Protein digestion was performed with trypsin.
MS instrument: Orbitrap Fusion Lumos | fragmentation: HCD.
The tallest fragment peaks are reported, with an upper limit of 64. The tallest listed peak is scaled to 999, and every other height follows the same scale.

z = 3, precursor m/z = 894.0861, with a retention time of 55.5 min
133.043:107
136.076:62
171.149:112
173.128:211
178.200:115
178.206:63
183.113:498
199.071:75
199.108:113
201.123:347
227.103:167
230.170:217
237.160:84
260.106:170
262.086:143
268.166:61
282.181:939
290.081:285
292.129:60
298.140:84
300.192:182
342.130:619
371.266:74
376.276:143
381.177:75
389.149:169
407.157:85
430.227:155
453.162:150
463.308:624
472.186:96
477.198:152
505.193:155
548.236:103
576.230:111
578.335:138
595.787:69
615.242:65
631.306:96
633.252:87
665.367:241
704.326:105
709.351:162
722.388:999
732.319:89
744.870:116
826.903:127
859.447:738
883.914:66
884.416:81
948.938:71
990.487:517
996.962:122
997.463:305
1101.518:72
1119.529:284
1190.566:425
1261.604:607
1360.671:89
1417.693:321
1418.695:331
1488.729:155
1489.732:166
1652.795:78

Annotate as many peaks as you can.
376.276	y(1) +K(tmt)
463.308	y(2) +S
578.335	y(3) +D
665.367	y(4) +S
722.388	y(5) +G
859.447	y(6) +H
430.227	y(6)^2+
990.487	y(7) +M
1119.529	y(8) +E
1190.566	y(9) +A
595.787	y(9)^2+
1261.604	y(10) +A
631.306	y(10)^2+
1360.671	y(11) +V
1417.693	y(12) +G
709.351	y(12)^2+
1488.729	y(13) +A
744.870	y(13)^2+
883.914	y(15)^2+ +DY
996.962	y(17)^2+ +PE
201.123	b(2) +VT
300.192	b(3) +V
1101.518	y(8)-H2O
183.113	b(2)-H2O
282.181	b(3)-H2O
173.128	a(2)
199.108	internal EP-CO
227.103	internal EP
260.106	internal VC(cam)
262.086	internal C(cam)E-CO
290.081	internal C(cam)E
292.129	internal YAG
342.130	internal PED
389.149	internal VC(cam)E
407.157	internal DYAG
505.193	internal PEDY
576.230	internal PEDYA
633.252	internal PEDYAG
133.043	immonium C(cam)
136.076	immonium Y
230.170	tag ion
884.416	y(15)^2+ iso1
1418.695	y(12) iso1
1489.732	y(13) iso1

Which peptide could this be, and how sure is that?
* VTVVC(cam)EPEDYAGVAAEMHGSDSK(tmt) (99%)